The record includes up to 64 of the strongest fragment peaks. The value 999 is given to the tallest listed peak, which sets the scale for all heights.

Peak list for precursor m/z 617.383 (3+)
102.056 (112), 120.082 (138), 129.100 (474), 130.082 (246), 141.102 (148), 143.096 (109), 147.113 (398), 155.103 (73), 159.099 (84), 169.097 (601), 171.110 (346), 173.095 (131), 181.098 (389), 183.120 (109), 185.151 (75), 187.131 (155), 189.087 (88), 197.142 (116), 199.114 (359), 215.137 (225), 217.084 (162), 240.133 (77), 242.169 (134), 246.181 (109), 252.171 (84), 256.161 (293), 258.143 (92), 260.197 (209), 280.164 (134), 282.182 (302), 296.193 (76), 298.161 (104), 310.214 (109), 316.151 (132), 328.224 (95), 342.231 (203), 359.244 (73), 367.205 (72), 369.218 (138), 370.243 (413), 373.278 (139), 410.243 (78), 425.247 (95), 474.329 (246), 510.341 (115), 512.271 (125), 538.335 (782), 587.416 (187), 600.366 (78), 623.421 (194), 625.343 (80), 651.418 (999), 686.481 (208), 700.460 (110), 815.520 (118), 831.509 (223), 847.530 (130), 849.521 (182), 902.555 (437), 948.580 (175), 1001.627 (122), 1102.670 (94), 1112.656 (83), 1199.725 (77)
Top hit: KGAIPALPTVSEVLTLLK [0.99]
Modifications: none; Theoretical neutral mass: 1849.1288 Da; Backbone bonds with an ion: 13 of 17; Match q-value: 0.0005; Measured neutral mass: 1849.127 Da; Order taken from the database: K1-I4, P5-A6
Peaks accounted for: 651.418 = b7, 538.335 = b6, 169.097 = b2-NH3, 902.555 = y8, 370.243 = b4, 147.113 = y1, 282.182 = int(AIP), 474.329 = y4, 215.137 = int(LT), 831.509 = b9-H2O, 260.197 = y2, 686.481 = y6, 623.421 = a7, 587.416 = y5, 849.521 = b9, 948.580 = b10, 217.084 = int(SE), 373.278 = y3, 316.151 = int(VSE), 1001.627 = y9, 815.520 = y7, 510.341 = a6, 102.056 = imm(E), 310.214 = int(LTL-H2O), 328.224 = int(LTL), 1102.670 = y10, 189.087 = int(SE-CO), 600.366 = y11^2+, 240.133 = b3-NH3, 1199.725 = y11

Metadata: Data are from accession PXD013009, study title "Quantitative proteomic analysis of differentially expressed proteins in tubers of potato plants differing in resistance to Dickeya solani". The biological source of the sample is Solanum tuberosum. Cleaved with trypsin. The mass spectrometer was Q Exactive.